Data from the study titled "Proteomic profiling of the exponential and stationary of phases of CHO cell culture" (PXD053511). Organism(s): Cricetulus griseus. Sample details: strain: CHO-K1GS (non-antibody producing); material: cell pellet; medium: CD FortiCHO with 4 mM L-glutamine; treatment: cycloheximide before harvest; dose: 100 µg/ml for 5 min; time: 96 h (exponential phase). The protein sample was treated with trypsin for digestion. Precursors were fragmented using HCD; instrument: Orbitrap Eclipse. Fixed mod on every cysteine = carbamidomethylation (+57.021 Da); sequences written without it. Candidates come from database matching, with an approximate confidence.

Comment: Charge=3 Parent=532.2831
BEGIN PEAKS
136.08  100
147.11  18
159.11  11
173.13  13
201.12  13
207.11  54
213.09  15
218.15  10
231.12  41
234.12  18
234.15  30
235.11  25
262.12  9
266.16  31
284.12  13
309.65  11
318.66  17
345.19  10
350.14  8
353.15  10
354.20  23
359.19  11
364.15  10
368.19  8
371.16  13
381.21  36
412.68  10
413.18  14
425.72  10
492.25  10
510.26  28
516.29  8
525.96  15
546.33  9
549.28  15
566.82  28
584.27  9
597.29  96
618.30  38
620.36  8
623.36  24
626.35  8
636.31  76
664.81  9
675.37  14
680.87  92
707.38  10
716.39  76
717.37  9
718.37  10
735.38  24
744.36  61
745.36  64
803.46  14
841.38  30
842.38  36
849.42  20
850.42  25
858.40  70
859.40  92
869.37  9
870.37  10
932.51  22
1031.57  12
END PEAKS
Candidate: YADLTVEKETVQAK
Conf.: 0.99
Elemental formula: C70H115N17O25; Error: +1.5 ppm; Bond coverage: 11 of 13; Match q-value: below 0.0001; Precursor neutral mass: 1593.827 Da
Peaks accounted for: 147.11 [y1] | 218.15 [y2] | 546.33 [y5] | 675.37 [y6] | 803.46 [y7] | 932.51 [y8] | 1031.57 [y9] | 516.29 [y9²⁺] | 566.82 [y10²⁺] | 623.36 [y11²⁺] | 680.87 [y12²⁺] | 716.39 [y13²⁺] | 235.11 [b2] | 350.14 [b3] | 201.12 [y2-NH3] | 707.38 [y13-H2O²⁺] | 207.11 [a2] | 136.08 [imm(Y)]
Probably co-isolated: KHPDASVNFSEFSK/3 at m/z 531.60, with 234.15 [y2] | 266.16 [b2] | 381.21 [y3] | 510.26 [y4] | 549.28 [b5] | 597.29 [y5] | 636.31 [b6] | 735.38 [b7] | 744.36 [y6] | 849.42 [b8] | 858.40 [y7]